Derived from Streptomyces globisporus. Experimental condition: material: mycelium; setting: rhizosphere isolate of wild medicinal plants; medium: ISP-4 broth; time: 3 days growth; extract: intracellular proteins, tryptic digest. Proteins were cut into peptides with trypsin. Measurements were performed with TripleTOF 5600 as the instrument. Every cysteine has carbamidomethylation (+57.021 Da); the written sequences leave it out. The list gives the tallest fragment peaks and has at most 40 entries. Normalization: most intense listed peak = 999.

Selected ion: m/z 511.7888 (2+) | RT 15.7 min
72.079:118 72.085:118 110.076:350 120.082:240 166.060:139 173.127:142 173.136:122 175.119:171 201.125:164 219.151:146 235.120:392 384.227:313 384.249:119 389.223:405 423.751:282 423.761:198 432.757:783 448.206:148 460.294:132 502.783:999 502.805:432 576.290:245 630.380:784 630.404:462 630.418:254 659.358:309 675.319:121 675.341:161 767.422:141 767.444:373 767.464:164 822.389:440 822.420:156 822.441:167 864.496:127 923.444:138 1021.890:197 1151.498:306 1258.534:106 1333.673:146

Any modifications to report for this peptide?
No, none to report.

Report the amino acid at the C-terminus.
Arginine [R].

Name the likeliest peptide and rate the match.
GTPHGLALTR, probability 98%

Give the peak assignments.
175.119	y1
460.294	y4
630.404	y6
767.444	y7
384.227	y7^2
864.496	y8
432.757	y8^2
423.751	y8-H2O^2
502.783	p-H2O^2

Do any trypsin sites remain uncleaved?
No missed cleavages.

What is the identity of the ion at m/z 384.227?
Assignment for m/z 384.227: y7^2, i.e. the last 7 residues (HGLALTR), charge 2+.

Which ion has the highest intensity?
The ion at m/z 502.783 is p-H2O^2, corresponding to the whole peptide after loss of water.